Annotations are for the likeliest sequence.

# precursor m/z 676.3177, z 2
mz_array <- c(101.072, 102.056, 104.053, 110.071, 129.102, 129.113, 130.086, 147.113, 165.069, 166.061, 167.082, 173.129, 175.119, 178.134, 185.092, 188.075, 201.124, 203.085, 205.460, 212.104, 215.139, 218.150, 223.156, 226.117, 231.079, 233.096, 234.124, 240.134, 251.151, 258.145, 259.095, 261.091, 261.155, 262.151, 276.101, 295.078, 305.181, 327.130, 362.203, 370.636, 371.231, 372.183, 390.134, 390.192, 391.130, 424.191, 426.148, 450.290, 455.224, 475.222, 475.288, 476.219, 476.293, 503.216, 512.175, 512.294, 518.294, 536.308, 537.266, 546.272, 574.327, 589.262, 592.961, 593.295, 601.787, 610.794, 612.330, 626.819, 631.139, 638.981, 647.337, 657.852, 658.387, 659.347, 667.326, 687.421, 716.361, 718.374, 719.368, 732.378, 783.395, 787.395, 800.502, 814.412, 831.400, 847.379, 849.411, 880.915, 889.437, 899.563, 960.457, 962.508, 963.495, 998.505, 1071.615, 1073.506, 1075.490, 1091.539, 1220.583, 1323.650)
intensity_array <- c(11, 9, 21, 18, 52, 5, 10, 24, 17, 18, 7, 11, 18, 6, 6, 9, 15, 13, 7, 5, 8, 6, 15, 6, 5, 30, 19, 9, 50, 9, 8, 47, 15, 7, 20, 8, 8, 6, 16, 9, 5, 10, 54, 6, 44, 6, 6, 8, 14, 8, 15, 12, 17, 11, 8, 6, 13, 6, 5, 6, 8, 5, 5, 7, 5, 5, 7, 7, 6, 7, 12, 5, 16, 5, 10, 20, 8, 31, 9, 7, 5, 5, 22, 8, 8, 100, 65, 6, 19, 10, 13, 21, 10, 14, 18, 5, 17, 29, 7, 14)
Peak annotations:
147.113	y1
261.155	y2
518.294	y4
647.337	y5
718.374	y6
849.411	y7
962.508	y8
1091.539	y9
546.272	y9++
1220.583	y10
610.794	y10++
261.091	b2
390.134	b3
503.216	b4
129.102	y1-H2O
130.086	y1-NH3
372.183	y3-H2O
831.400	y7-H2O
537.266	y9-H2O++
601.787	y10-H2O++
233.096	a2
475.222	a4
102.056	E immonium
104.053	M immonium
Putative peptide: MEEIMAEKENK
Est. probability: 99%
PTMs: none
Calculated mass: 1350.6159 Da
Intensity explained: 35%
Bond coverage: 9 of 10
From protein: Probable ATP-dependent RNA helicase DDX17 (DDX17, Q92841)
Species: Homo sapiens
Order taken from the database: K8-E9

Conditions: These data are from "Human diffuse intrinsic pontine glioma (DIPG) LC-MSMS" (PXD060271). The material is from Homo sapiens. Sample details: material: cells; extract: anti-Flag immunoprecipitation. Proteins were cut into peptides with trypsin. Fragmentation: HCD; instrument: Q Exactive HF.